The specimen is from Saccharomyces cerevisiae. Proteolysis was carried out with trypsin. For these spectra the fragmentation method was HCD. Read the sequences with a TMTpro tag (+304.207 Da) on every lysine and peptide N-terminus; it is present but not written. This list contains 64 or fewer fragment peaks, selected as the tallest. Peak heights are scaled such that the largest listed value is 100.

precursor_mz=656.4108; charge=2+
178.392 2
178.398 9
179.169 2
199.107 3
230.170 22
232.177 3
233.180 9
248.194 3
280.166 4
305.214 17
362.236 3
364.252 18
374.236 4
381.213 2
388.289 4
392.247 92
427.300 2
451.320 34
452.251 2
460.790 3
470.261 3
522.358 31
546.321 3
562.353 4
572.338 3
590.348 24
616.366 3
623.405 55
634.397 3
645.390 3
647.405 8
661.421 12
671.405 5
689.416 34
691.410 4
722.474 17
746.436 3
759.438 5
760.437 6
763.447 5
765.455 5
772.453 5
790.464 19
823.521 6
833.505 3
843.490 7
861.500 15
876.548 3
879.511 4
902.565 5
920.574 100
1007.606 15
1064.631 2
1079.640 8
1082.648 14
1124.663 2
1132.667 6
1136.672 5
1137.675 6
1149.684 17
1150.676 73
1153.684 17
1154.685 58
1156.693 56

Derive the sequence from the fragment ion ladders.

The 2+ precursor ion, m/z 656.4108, has neutral mass 1310.807 Da.

y ladder (C-terminus first), start = water + proton (19.018):
y1 451.320: +432.302 = K(+304.21)
y2 522.358: +71.038 = A
y3 623.405: +101.047 = T
y4 722.474: +99.069 = V
y5 823.521: +101.047 = T
y6 920.574: +97.053 = P
Remainder from the last y ion to MH+: 391.24 = S with the terminal +304.21

Starting from a proton (1.007), the b series reads from the N-terminus:
b1 392.247: +391.240 = S with the terminal +304.21
b3 590.348: +198.101 = a mass that would fit P + T
b4 689.416: +99.068 = V
b5 790.464: +101.048 = T
b6 861.500: +71.036 = A
Beyond the last b ion, up to the whole peptide (MH+, less water): 432.30 = K(+304.21)

The spectrum is assigned to SPTVTAK, calculated mass 1310.805 Da.

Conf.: very strong
Marked peaks:
ion	m/z
y6	920.574
b1	392.247
y3	623.405
y1	451.320
b4	689.416
y2	522.358
b3	590.348
b5	790.464
a1	364.252
y4	722.474
whole tag	305.214
b6	861.500
a4	661.421
precursor-H2O 2+	647.405
b6-H2O	843.490
y5	823.521
b5-H2O	772.453
y6-H2O	902.565
b4-H2O	671.405
a3	562.353
a6	833.505
int(PT)	199.107
y6 2+	460.790
b3-H2O	572.338
int(PTVTA)	470.261